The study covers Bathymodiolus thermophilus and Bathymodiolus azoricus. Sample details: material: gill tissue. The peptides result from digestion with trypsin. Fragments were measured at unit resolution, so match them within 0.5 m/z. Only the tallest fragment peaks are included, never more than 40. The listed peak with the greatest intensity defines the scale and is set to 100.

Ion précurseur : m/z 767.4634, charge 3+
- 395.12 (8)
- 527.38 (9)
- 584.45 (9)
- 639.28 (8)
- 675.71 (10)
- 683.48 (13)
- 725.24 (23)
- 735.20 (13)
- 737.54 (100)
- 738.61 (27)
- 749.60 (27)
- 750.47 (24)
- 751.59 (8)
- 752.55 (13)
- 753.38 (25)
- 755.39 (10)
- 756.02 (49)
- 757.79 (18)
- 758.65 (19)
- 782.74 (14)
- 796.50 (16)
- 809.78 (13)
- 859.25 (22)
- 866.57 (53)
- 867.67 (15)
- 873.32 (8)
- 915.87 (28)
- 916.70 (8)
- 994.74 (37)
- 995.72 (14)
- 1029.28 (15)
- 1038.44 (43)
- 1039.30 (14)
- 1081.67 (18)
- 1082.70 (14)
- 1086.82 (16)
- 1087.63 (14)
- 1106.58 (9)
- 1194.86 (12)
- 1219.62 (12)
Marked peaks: 527.38 is y5, 584.45 is b6, 683.48 is b7, 737.54 is y7, 738.61 is y7 isotope, 753.38 is y14++, 782.74 is b15++, 796.50 is b8, 809.78 is y15++, 859.25 is y16++, 866.57 is y8, 867.67 is y8 isotope, 915.87 is y17++ or b18++, 994.74 is y9 or y19++, 1029.28 is y20-H2O++, 1038.44 is y20++, 1081.67 is y10, 1082.70 is y10 isotope, 1086.82 is y21++, 1106.58 is b11, 1194.86 is y11
Shortlist:
- KPSSAIVLPNVISKEPLGPVVR (prob. 99%)
Calculated mass: 2299.3628 Da
Precursor mass error: +2.4 ppm
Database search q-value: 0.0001